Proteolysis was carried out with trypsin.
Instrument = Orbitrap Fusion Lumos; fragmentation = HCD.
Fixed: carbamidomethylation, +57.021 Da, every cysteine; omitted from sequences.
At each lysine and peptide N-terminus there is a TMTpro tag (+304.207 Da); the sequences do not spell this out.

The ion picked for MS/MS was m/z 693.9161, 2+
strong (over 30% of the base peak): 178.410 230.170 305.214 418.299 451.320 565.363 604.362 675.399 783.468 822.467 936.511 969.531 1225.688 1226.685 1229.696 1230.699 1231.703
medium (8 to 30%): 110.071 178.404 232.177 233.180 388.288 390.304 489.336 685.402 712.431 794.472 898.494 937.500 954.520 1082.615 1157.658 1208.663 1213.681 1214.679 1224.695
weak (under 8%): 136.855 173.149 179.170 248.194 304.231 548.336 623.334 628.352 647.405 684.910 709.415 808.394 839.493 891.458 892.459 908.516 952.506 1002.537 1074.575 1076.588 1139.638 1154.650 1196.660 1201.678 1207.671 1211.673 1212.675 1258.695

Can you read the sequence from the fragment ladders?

From precursor m/z 693.9161 and charge 2+, the neutral mass comes to 1385.818 Da.

Reading the y ions from the C-terminus, with water plus a proton (19.018) as the start:
y1 451.320: +432.302 = K(+304.21)
y2 565.363: +114.043 = N
y3 712.431: +147.068 = F
y4 783.468: +71.037 = A
y5 898.494: +115.026 = D
y6 969.531: +71.037 = A
Intact peptide (MH+) less the final y ion: 417.29 = L/I with the terminal +304.21

The b-ion series, read from the N-terminus, with a start of 1.007 (one proton):
b1 418.299: +417.292 = L/I with the terminal +304.21
b2 489.336: +71.037 = A
b3 604.362: +115.026 = D
b4 675.399: +71.037 = A
b5 822.467: +147.068 = F
b6 936.511: +114.044 = N
Step from the final b ion to the whole peptide (MH+ - H2O): 432.30 = K(+304.21)

The spectrum matches LADAFNK, whose calculated mass is 1385.816 Da. These steps cannot tell L from I.

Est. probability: 99%
Marked peaks:
  451.32 y1+
  565.36 y2+
  712.43 y3+
  783.47 y4+
  898.49 y5+
  969.53 y6+
  418.30 b1+
  489.34 b2+
  604.36 b3+
  675.40 b4+
  822.47 b5+
  936.51 b6+
  548.34 y2-NH3+
  952.51 y6-NH3+
  390.30 a1+
  647.41 a4+
  794.47 a5+
  908.52 a6+
  684.91 precursor-H2O++
  685.40 precursor-NH3++
  305.21 whole tag